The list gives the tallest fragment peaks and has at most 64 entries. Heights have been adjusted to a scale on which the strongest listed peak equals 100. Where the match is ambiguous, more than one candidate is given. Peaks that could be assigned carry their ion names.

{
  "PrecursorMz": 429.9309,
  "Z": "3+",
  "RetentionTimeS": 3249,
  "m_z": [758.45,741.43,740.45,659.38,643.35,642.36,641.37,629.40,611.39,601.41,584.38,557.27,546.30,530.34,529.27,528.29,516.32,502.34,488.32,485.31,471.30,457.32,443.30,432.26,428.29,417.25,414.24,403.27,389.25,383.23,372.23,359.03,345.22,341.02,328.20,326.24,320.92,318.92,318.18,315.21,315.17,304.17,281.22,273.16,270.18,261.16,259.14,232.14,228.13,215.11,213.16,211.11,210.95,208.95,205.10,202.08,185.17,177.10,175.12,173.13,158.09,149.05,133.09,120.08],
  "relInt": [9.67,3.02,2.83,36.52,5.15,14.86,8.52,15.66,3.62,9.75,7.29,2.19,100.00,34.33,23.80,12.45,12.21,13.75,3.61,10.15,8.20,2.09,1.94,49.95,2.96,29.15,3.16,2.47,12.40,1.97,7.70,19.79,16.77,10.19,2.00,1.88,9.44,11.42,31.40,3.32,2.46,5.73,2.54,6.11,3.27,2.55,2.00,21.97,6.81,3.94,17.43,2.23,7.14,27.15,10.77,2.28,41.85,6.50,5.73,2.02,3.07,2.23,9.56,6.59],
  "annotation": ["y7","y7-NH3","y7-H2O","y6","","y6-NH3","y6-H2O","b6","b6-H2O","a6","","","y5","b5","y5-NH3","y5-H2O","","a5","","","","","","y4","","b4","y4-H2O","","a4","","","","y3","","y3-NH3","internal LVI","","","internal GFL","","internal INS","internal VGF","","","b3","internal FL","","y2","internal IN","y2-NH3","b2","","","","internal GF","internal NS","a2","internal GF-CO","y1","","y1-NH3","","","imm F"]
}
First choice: LVGFLVINSLGR
Confidence: firm
Precursor mass error: -0.1 ppm
Matched intensity: 76%
Bonds covered: 10 of 11
Protein's organism: Homo sapiens
Neutral mass: 1286.771 Da
Order taken from the database: L1-V2

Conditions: The sample was taken from Homo sapiens. Cleaved with trypsin. Fragmentation was done with HCD.